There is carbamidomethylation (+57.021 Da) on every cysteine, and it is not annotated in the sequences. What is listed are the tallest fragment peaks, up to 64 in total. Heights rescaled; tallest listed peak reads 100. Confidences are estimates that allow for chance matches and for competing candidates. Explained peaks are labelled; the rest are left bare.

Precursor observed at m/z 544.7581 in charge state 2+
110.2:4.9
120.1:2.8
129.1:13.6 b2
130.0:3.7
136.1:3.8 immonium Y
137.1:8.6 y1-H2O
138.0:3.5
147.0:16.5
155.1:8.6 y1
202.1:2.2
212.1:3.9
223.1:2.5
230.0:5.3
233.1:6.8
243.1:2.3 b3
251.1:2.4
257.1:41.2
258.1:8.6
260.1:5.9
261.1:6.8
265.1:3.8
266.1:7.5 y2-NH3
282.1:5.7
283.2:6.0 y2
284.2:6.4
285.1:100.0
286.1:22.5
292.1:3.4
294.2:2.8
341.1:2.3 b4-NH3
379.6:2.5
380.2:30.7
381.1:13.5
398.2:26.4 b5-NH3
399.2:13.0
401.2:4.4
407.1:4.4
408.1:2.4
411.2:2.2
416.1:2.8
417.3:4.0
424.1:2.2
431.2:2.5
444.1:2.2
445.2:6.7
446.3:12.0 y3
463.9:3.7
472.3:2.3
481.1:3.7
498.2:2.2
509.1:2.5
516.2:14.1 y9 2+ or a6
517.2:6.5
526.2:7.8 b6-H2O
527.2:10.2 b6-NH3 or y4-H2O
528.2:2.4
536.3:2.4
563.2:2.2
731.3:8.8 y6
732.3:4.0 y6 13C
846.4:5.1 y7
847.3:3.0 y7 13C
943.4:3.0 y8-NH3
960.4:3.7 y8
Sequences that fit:
- GANDGEVYQK[Label:13C(6)15N(2)] (very high)
Modified residues: a heavy SILAC label on K10; Chemical formula: C39[13C]6H69N11[15N]2O18; Precursor mass error: -0.8 ppm; Intensity explained: 28%; Cleavages seen: 6 of 9; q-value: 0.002; Protein match: Proteasome subunit alpha type-3 (PRE9, P23638); Location: 219-228; Species: Saccharomyces cerevisiae; Measured neutral mass: 1087.502 Da

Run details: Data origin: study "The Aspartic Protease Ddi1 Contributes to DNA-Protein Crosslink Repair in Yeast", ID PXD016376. The sample was obtained from Saccharomyces cerevisiae. Digested with trypsin. Mass spectrometer: Orbitrap Fusion. Fragmentation method: HCD. Expect fragment mass errors of up to 0.5 m/z.